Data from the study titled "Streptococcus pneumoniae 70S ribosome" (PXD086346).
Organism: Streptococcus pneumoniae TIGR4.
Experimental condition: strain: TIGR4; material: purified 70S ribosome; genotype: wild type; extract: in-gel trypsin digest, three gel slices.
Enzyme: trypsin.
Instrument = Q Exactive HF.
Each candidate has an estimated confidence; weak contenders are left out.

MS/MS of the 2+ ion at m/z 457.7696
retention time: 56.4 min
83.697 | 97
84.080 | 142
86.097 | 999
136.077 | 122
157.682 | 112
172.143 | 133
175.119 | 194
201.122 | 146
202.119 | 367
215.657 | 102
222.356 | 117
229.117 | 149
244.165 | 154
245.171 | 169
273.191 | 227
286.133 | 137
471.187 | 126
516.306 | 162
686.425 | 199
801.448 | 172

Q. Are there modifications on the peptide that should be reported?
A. No, none.

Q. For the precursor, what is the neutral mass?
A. 913.525 Da. Working: subtract the proton mass 1.00728 from the m/z, then multiply by 2.

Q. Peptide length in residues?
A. Peptide length = 8 residues.

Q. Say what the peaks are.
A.
ion	m/z
imm L/I	86.10
y1	175.12
a2	201.12
b2	229.12
y4	516.31
y6	686.43
y7	801.45

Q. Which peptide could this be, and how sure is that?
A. IDGLLIDR
Posterior probability: 99%
Runners-up: none

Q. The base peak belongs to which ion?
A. The ion observed at m/z 86.097 is imm L/I. It represents the immonium ion of leucine or isoleucine.

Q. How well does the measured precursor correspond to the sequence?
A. That is an error of +1.5 ppm, since the calculated m/z is 457.7689.

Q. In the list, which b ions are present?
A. b2.

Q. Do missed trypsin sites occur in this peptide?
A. It has none.